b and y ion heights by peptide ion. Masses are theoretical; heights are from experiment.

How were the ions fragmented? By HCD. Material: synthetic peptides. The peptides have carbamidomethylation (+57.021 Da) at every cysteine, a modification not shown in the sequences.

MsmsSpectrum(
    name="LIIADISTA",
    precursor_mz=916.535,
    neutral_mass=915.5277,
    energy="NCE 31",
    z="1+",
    peaks=[(526.324, 1000, "b5"), (227.175, 790, "b2"), (340.259, 410, "b3"), (411.297, 160, "b4"), (639.408, 130, "b6"), (278.135, 60, "y3"), (191.103, 40, "y2"), (726.440, 30, "b7")]
)

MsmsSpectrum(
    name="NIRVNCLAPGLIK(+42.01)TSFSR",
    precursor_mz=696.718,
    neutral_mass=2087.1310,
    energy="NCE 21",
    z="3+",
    peaks=[(574.327, 1000, "y10 2+"), (941.499, 630, "b8"), (1147.647, 440, "y10"), (471.253, 200, "b8 2+"), (767.405, 190, "y6"), (435.734, 140, "b7 2+"), (597.299, 140, "y5"), (379.192, 120, "b6 2+"), (604.832, 100, "b11 2+"), (870.461, 100, "b7"), (880.489, 100, "y7"), (496.251, 80, "y4"), (661.374, 80, "b12 2+"), (746.427, 80, "b13 2+"), (548.290, 70, "b10 2+"), (409.219, 60, "y3"), (609.846, 60, "y11 2+"), (757.377, 60, "b6"), (440.748, 50, "y7 2+"), (1050.594, 50, "y9"), (1208.657, 40, "b11"), (175.119, 20, "y1"), (262.151, 20, "y2"), (796.951, 20, "b14 2+"), (1095.573, 20, "b10"), (1321.741, 20, "b12")]
)

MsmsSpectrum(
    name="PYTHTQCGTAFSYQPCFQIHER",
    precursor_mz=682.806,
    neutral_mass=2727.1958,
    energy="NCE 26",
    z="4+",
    peaks=[(543.761, 1000, "y8 2+"), (1086.515, 970, "y8"), (682.363, 590, "y5"), (806.372, 340, "y12 2+"), (732.838, 260, "y11 2+"), (676.290, 240, "b12 2+"), (559.240, 210, "b10 2+"), (841.891, 200, "y13 2+"), (523.722, 190, "b9 2+"), (829.432, 160, "y6"), (632.774, 150, "b11 2+"), (441.220, 130, "y3"), (689.322, 120, "y10 2+"), (1117.473, 120, "b10"), (554.305, 110, "y4"), (821.851, 110, "b14 2+"), (920.925, 110, "y15 2+"), (989.462, 90, "y7"), (1000.941, 80, "y16 2+"), (877.722, 70, "y21 3+"), (304.162, 60, "y2"), (600.278, 60, "b5"), (607.790, 60, "y9 2+"), (175.119, 50, "y1"), (444.687, 50, "b7 2+"), (473.198, 50, "b8 2+"), (728.336, 50, "b6"), (892.415, 50, "y14 2+"), (945.388, 50, "b8"), (1046.436, 50, "b9"), (364.672, 40, "b6 2+"), (261.123, 30, "b2"), (415.219, 30, "y6 2+"), (710.316, 30, "y17 3+"), (1214.573, 30, "y9"), (459.884, 20, "y10 3+"), (495.235, 20, "y7 2+"), (499.230, 20, "b4"), (537.917, 20, "y12 3+"), (757.822, 20, "b13 2+"), (823.367, 20, "y20 3+"), (1264.542, 20, "b11"), (1351.574, 20, "b12")]
)

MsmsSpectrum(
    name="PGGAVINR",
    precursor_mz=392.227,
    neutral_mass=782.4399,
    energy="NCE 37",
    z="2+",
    peaks=[(686.394, 1000, "y7"), (175.119, 330, "y1"), (629.373, 240, "y6"), (212.103, 190, "b3"), (155.081, 160, "b2"), (402.246, 130, "y3"), (283.140, 120, "b4"), (501.314, 110, "y4"), (289.162, 70, "y2"), (572.352, 60, "y5"), (382.208, 10, "b5")]
)

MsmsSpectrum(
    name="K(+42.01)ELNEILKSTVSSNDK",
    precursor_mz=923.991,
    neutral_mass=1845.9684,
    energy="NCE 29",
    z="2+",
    peaks=[(300.155, 1000, "b2"), (1078.574, 910, "y10"), (837.395, 850, "y8"), (550.247, 800, "y5"), (774.417, 740, "y14 2+"), (656.325, 680, "b5"), (965.490, 650, "y9"), (413.239, 480, "b3"), (1191.658, 470, "y11"), (769.409, 370, "b6"), (1434.743, 350, "y13"), (1320.701, 340, "y12"), (463.215, 280, "y4"), (262.140, 260, "y2"), (1547.828, 240, "y14"), (838.939, 220, "y15 2+"), (750.363, 190, "y7"), (649.315, 170, "y6"), (717.875, 170, "y13 2+"), (147.113, 160, "y1"), (527.282, 160, "b4"), (882.493, 150, "b7"), (376.183, 100, "y3"), (1297.736, 80, "b11")]
)

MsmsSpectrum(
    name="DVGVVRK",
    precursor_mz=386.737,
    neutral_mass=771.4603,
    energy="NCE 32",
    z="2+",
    peaks=[(558.372, 1000, "y5"), (402.282, 140, "y3"), (147.113, 130, "y1"), (215.103, 130, "b2"), (272.124, 110, "b3"), (501.351, 40, "y4")]
)

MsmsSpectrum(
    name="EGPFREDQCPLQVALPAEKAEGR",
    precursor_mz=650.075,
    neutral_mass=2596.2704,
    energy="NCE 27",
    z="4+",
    peaks=[(739.920, 1000, "y14 2+"), (634.852, 760, "y12 2+"), (570.822, 620, "y11 2+"), (493.616, 540, "y14 3+"), (857.448, 510, "y8"), (429.227, 450, "y8 2+"), (521.288, 360, "y10 2+"), (1119.452, 210, "b9"), (560.230, 200, "b9 2+"), (691.394, 190, "y13 2+"), (959.422, 130, "b8"), (1041.569, 130, "y10"), (546.959, 120, "y15 3+"), (485.769, 110, "y9 2+"), (819.935, 100, "y15 2+"), (729.328, 90, "b12 2+"), (480.215, 80, "b8 2+"), (665.298, 80, "b11 2+"), (970.532, 80, "y9"), (831.363, 70, "b7"), (608.756, 60, "b10 2+"), (232.140, 50, "y2"), (804.409, 50, "y21 3+"), (432.220, 40, "y4"), (1140.637, 40, "y11"), (416.185, 30, "b7 2+"), (560.315, 30, "y5"), (760.395, 30, "y7"), (1329.589, 30, "b11"), (187.071, 20, "b2"), (423.570, 20, "y12 3+"), (587.294, 20, "b5"), (689.358, 20, "y6"), (716.336, 20, "b6"), (778.862, 20, "b13 2+"), (823.417, 20, "y22 3+"), (883.965, 20, "y16 2+"), (175.119, 10, "y1"), (589.645, 10, "y16 3+"), (723.036, 10, "y19 3+"), (1268.696, 10, "y12")]
)

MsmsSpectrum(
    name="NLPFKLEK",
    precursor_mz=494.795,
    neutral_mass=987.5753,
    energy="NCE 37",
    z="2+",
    peaks=[(761.456, 1000, "y6"), (381.231, 490, "y6 2+"), (389.239, 320, "y3"), (517.334, 290, "y4"), (664.403, 260, "y5"), (147.113, 250, "y1"), (228.134, 180, "b2"), (325.187, 20, "b3"), (437.773, 20, "y7 2+"), (874.540, 20, "y7"), (357.221, 10, "b6 2+"), (842.477, 10, "b7")]
)

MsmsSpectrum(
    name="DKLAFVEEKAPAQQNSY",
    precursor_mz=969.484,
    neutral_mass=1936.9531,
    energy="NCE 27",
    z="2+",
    peaks=[(807.363, 1000, "y7"), (1131.604, 576, "b10"), (428.250, 424, "b4"), (674.387, 424, "b6"), (575.319, 394, "b5"), (357.213, 333, "b3"), (835.431, 333, "b15 2+"), (878.400, 333, "y8"), (878.947, 333, "b16 2+"), (244.129, 303, "b2"), (1264.580, 303, "y11"), (778.409, 242, "b14 2+"), (1060.567, 242, "b9"), (803.430, 212, "b7"), (1006.495, 212, "y9"), (511.215, 182, "y4"), (932.472, 182, "b8"), (1135.538, 182, "y10"), (1363.649, 182, "y12"), (911.970, 121, "y16 2+"), (1299.694, 121, "b12"), (269.113, 91, "y2"), (639.273, 91, "y5"), (1427.753, 91, "b13"), (1510.717, 91, "y13"), (383.156, 61, "y3"), (714.380, 61, "b13 2+")]
)

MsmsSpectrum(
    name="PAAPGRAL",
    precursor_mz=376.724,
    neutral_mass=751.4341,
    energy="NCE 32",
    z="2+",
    peaks=[(513.314, 1000, "y5"), (584.352, 500, "y6"), (169.097, 370, "b2"), (257.161, 220, "y5 2+"), (416.262, 90, "y4"), (240.134, 50, "b3"), (311.177, 50, "b7 2+"), (132.102, 30, "y1"), (655.389, 30, "y7"), (292.679, 10, "y6 2+")]
)

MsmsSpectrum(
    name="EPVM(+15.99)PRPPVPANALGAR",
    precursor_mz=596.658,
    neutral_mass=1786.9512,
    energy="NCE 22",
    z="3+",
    peaks=[(385.219, 1000, "y8 2+"), (658.383, 850, "y13 2+"), (769.432, 510, "y8"), (731.901, 120, "y14 2+"), (601.342, 100, "y6"), (531.806, 70, "y11 2+"), (781.435, 70, "y15 2+"), (672.379, 60, "y7"), (416.262, 50, "y4"), (303.178, 40, "y3"), (473.206, 20, "b4"), (609.857, 20, "y12 2+"), (1019.534, 20, "b9"), (301.174, 10, "y6 2+")]
)

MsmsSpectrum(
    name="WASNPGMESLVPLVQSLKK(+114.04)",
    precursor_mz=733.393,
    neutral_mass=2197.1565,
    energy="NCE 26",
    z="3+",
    peaks=[(513.819, 1000, "y8 2+"), (1026.631, 950, "y8"), (1172.541, 290, "b11"), (870.490, 250, "y15 2+"), (1073.472, 230, "b10"), (717.425, 220, "y5"), (816.494, 190, "y6"), (261.156, 150, "y1"), (589.367, 150, "y4"), (960.388, 130, "b9"), (971.027, 130, "y17 2+"), (258.124, 70, "b2"), (459.199, 70, "b4"), (563.353, 70, "y9 2+"), (389.251, 60, "y2"), (929.578, 60, "y7"), (1006.546, 50, "y18 2+")]
)